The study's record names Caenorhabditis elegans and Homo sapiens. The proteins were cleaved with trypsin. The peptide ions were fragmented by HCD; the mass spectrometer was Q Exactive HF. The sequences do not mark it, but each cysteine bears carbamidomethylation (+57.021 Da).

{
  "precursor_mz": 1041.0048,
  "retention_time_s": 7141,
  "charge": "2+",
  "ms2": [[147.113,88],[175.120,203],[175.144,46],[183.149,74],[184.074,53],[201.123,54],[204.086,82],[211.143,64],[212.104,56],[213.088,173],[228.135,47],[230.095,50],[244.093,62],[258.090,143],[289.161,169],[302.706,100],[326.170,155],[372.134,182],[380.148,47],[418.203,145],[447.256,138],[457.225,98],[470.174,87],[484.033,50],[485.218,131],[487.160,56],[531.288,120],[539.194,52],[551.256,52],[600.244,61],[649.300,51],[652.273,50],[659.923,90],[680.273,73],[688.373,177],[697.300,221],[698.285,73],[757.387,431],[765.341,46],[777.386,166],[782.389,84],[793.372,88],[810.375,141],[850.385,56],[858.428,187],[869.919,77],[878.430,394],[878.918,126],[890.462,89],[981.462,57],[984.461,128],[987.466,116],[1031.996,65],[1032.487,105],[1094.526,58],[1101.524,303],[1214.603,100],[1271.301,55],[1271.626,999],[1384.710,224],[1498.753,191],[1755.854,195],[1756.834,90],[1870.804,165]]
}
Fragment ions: 175.120 y1 +R | 289.161 y2 +N | 418.203 y3 +E | 531.288 y4 +I | 757.387 y6 +PE | 858.428 y7 +T | 987.466 y8 +E | 1101.524 y9 +N | 551.256 y9++ | 1214.603 y10 +L | 1271.626 y11 +G | 1384.710 y12 +I | 1498.753 y13 +N | 1755.854 y15 +PC | 878.430 y15++ | 984.461 y17++ +PD | 211.143 b2 +IP | 326.170 b3 +D | 697.300 b6 +PCN | 810.375 b7 +I | 1094.526 b10 +GLN | 869.919 y15-NH3++ | 680.273 b6-NH3 | 850.385 b8-NH3 | 183.149 a2 | 782.389 a7 | 1031.996 precursor-H2O++ | 1032.487 precursor-NH3++ | 213.088 internal PD | 228.135 internal NI | 230.095 internal PC-CO | 244.093 internal NE | 258.090 internal PC | 372.134 internal PCN | 470.174 internal PDPC | 485.218 internal PCNI | 487.160 internal DPCN
Putative peptide: IPDPCNIGLNETPEIENR (99%)
Molecular formula: C87H141N25O32S; Calculated monoisotopic mass: 2079.9895 Da; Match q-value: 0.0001; Organism: Caenorhabditis elegans